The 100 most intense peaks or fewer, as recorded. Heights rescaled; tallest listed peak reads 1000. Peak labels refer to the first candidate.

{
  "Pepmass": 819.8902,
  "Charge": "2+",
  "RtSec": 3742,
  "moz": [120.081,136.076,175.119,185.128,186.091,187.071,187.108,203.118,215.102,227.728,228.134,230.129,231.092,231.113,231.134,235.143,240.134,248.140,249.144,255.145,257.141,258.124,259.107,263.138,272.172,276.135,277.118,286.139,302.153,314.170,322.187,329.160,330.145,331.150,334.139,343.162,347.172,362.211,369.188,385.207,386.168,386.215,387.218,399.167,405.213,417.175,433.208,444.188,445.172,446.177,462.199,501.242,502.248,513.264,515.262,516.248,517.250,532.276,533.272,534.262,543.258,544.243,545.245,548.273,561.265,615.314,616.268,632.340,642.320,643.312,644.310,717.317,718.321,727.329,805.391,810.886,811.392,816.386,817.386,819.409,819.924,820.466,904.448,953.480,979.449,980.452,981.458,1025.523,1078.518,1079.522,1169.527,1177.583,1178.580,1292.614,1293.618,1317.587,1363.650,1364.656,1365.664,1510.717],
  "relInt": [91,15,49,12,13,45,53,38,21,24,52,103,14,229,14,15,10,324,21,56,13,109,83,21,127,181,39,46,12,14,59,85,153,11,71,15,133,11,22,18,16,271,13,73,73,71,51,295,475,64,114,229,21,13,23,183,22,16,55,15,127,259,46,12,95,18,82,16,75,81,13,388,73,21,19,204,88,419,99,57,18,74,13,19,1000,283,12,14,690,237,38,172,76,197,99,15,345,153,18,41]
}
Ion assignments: y1 (175.119) | y2 (272.172) | y3 (386.215) | y4 (501.242) | y5 (616.268) | y6 (717.317) | y7 (816.386) | y8 (979.449) | y9 (1078.518) | y10 (1177.583) | y11 (1292.614) | y12 (1363.650) | y13 (1510.717) | b2 (276.135) | b3 (347.172) | b4 (462.199) | b5 (561.265) | y2-NH3 (255.145) | y3-NH3 (369.188) | b2-H2O (258.124) | b2-NH3 (259.107) | b3-H2O (329.160) | b3-NH3 (330.145) | b4-H2O (444.188) | b4-NH3 (445.172) | b5-H2O (543.258) | b5-NH3 (544.243) | b6-H2O (642.320) | b6-NH3 (643.312) | b7-H2O (805.391) | a2 (248.140) | a5 (533.272) | parent-H2O++ (810.886) | internal AD (187.071) | internal DV-CO (187.108) | internal DV (215.102) | internal VY-CO (235.143) | internal VY (263.138) | internal ADV (286.139) | internal DVV (314.170) | internal FAD (334.139) | internal VVY (362.211) | internal ADVV (385.207) | internal FADV (433.208) | immonium F (120.081) | immonium Y (136.076) | a2 13C (249.144) | b3-NH3 13C (331.150) | y3 13C (387.218) | b4-NH3 13C (446.177) | y4 13C (502.248) | b5-NH3 13C (545.245) | b6-NH3 13C (644.310) | y6 13C (718.321) | parent-H2O++ 13C (811.392) | y7 13C (817.386) | y8 13C (980.452) | y8 13C2 (981.458) | y9 13C (1079.522) | y10 13C (1178.580) | y11 13C (1293.618) | y12 13C (1364.656) | y12 13C2 (1365.664)
Peptide: QFADVVYVTDDNPR
Confidence: 99%
PTMs: none
Precursor mass error: -1.6 ppm
Share of listed intensity explained: 86%
Cleavages seen: 13 of 13
Protein: UDP-N-acetylmuramoyl-L-alanyl-D-glutamate--2,6-diaminopimelate ligase (murE, A1AZK4)
Position in protein: 397-410
Organism: Paracoccus denitrificans

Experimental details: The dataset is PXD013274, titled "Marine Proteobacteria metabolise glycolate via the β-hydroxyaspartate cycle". This one is from Paracoccus denitrificans PD1222. Sample details: strain: PD1222; material: cells; time: mid-exponential phase; extract: SDS lysate, tryptic peptides (SP3). The enzyme used for digestion was trypsin. Acquisition instrument: Q Exactive.